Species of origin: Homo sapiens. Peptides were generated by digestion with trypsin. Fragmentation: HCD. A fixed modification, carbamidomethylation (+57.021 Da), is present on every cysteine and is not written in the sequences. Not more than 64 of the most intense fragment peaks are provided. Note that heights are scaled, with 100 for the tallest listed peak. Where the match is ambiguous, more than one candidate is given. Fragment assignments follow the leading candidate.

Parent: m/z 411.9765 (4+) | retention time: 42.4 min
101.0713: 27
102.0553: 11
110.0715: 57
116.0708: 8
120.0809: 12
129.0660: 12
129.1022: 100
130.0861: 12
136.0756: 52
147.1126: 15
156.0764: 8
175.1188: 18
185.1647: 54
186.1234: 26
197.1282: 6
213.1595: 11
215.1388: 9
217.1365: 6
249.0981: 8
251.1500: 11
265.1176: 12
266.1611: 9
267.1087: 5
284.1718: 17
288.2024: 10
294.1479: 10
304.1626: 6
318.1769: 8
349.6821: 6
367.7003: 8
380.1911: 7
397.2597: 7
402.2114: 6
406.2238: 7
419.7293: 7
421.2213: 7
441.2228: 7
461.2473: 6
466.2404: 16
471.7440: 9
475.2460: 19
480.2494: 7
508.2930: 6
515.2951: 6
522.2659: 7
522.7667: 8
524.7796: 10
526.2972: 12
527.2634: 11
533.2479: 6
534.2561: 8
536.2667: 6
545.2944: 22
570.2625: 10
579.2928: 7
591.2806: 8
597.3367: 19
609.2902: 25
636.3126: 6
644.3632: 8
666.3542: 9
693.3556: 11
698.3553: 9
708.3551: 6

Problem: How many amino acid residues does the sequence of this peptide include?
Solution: It contains 16 residues.

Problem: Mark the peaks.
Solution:
| m/z | ion |
|---|---|
| 147.1126 | y(1)+ |
| 284.1718 | y(2)+ |
| 397.2597 | y(3)+ |
| 526.2972 | y(4)+ |
| 666.3542 | y(12)++ |
| 129.0660 | b(2)+ |
| 597.3367 | b(7)+ |
| 367.7003 | b(8)++ |
| 475.2460 | b(10)++ |
| 524.7796 | b(11)++ |
| 129.1022 | y(1)-H2O+ |
| 130.0861 | y(1)-NH3+ |
| 266.1611 | y(2)-H2O+ |
| 402.2114 | b(9)-H2O++ |
| 466.2404 | b(10)-H2O++ |
| 101.0713 | a(2)+ |
| 380.1911 | internal ELH |
| 421.2213 | internal PSVH |
| 636.3126 | internal PSVHSQ |
| 102.0553 | immonium E |
| 110.0715 | immonium H |

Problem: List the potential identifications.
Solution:
- GAGKPSVHSQVAELHK | 0.99

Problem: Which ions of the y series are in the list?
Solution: y1, y2, y3, y4 and y12.

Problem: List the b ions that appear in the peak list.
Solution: b2, b7, b8, b10 and b11.